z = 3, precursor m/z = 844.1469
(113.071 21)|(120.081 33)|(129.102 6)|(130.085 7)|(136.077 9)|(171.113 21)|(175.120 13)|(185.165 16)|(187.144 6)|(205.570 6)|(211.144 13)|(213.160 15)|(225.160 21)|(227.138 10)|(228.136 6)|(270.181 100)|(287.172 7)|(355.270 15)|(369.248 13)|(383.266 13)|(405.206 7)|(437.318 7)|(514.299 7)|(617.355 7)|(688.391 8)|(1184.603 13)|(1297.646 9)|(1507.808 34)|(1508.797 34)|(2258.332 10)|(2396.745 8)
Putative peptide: IGVLVGSGIGGLPLIEETHAVLTER
Certainty: 0.90
Mods: none
Molecular formula: C113H192N30O35
Calculated monoisotopic mass: 2529.4166 Da
Error: +0.9 ppm
Share of listed intensity explained: 59%
Backbone bonds with an ion: 9 of 24
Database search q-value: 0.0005
Protein match: 3-oxoacyl-[acyl-carrier-protein] synthase 2 (fabF, Q0K8M3)
Location: 101-125
Taxon: Cupriavidus necator
Neutral mass: 2529.419 Da
Peak labels: 175.120 = y1, 405.206 = y3, 617.355 = y5, 688.391 = y6, 1184.603 = y10, 1507.808 = y13, 171.113 = b2, 270.181 = b3, 383.266 = b4, 355.270 = a4, 185.165 = VL-CO internal, 211.144 = LP internal, 213.160 = VL internal, 228.136 = GIG internal, 369.248 = GVLV internal

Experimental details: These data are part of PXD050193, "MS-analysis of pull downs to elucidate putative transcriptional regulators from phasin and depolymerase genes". The sample analysed here came from Cupriavidus necator H16. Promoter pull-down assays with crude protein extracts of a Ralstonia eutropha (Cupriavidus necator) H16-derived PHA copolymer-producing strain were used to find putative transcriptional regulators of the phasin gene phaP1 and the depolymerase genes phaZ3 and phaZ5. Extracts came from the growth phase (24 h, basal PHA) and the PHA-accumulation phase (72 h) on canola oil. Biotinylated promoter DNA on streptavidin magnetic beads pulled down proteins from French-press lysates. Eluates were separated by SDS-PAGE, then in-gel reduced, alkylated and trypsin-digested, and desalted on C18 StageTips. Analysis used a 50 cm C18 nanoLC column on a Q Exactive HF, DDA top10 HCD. Conditions of this sample: strain: Re2058/pCB113 (derived from H16); material: promoter pull-down eluate from crude protein extract; medium: mineral salts medium with canola oil and urea; treatment: promoter DNA pull-down. Proteins were subjected to digestion with trypsin. Measurements were performed with Q Exactive HF as the instrument. Note that fragments of known charge are reported as if singly charged.